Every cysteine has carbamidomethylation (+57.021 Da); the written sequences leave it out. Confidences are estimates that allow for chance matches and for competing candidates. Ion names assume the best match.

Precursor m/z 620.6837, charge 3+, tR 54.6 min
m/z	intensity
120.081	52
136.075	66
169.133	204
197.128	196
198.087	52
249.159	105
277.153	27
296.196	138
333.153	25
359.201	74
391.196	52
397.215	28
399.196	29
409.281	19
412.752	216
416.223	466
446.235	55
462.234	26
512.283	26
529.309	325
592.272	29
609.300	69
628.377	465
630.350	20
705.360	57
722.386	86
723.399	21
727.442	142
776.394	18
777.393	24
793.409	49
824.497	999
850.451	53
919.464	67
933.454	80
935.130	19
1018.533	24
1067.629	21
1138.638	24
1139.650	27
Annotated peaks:
mz,ion
359.201,y3
416.223,y4
529.309,y5
628.377,y6
727.442,y7
824.497,y8
412.752,y8²⁺
1067.629,y11
1138.638,y12
277.153,b2
391.196,b3
462.234,b4
609.300,b5
722.386,b6
793.409,b7
850.451,b8
399.196,y4-NH3
512.283,y5-NH3
592.272,b5-NH3
705.360,b6-NH3
776.394,b7-NH3
919.464,b9-H2O
1018.533,b10-H2O
249.159,a2
169.133,int(VP-CO)
197.128,int(VP)
296.196,int(VPV)
333.153,int(NAF)
409.281,int(PVVL)
120.081,imm. F
136.075,imm. Y
1139.650,y12+i
Suggested sequence: LYNAFLAGSVPVVLGPSR (prob. 99%)
Modifications: none
Error: -0.7 ppm
Intensity explained: 93%
Observed mass: 1859.029 Da
Residues whose order the peaks leave open: L1-Y2, S9-V10, P16-R18

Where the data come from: Sample organism: Homo sapiens. Protease used: trypsin. Tandem mass spectra were obtained by HCD.